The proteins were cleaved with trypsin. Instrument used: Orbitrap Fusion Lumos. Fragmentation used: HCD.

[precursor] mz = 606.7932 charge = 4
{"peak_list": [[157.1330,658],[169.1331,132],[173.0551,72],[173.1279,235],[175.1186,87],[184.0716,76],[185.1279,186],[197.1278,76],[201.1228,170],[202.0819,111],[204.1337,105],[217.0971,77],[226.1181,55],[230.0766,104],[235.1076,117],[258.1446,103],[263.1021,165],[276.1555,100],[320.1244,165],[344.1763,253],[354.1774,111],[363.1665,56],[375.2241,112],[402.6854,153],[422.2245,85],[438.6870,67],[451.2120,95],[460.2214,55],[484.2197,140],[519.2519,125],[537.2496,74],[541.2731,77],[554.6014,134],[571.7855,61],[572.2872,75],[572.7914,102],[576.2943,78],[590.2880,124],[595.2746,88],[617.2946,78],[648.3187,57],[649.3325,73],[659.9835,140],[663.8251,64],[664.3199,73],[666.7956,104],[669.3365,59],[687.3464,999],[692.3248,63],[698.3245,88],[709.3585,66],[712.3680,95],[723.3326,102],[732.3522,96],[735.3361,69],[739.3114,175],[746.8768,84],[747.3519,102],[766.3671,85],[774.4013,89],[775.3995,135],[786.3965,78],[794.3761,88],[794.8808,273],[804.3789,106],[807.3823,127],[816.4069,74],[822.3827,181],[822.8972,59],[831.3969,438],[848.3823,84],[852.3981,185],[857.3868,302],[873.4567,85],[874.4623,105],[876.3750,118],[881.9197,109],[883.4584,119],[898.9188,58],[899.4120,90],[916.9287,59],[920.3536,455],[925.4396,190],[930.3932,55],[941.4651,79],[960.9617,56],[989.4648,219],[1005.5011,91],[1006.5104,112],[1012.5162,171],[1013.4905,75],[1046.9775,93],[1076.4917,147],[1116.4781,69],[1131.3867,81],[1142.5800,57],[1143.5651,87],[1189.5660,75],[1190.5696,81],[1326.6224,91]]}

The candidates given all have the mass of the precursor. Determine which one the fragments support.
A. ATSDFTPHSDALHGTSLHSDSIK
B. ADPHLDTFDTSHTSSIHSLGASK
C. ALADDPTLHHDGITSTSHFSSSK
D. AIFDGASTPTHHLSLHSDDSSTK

Answer: D

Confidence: near certain, 99%
Peaks accounted for: a2 (157.1330) | y15 2+ (831.3969) | y9 (989.4648) | y17 2+ (925.4396) | b2 (185.1279) | y15-H2O 2+ (822.3827) | y7 (739.3114) | internal FDG (320.1244) | y10 (1076.4917) | y19 3+ (659.9835) | y15 3+ (554.6014) | y8 (876.3750) | y16 2+ (881.9197) | y13-H2O 2+ (723.3326) | y21 3+ (747.3519) | y13 2+ (732.3522) | y20 2+ (1046.9775) | y12 (1326.6224) | y20 3+ (698.3245) | y4 (422.2245) | y11 13C (1190.5696) | y17 3+ (617.2946) | y11 (1189.5660) | y5 (537.2496) | y8 2+ (438.6870) | b14-H2O 2+ (709.3585) | y12 2+ (663.8251) | y17-NH3 2+ (916.9287) | y15-NH3 2+ (822.8972) | y18 2+ (960.9617)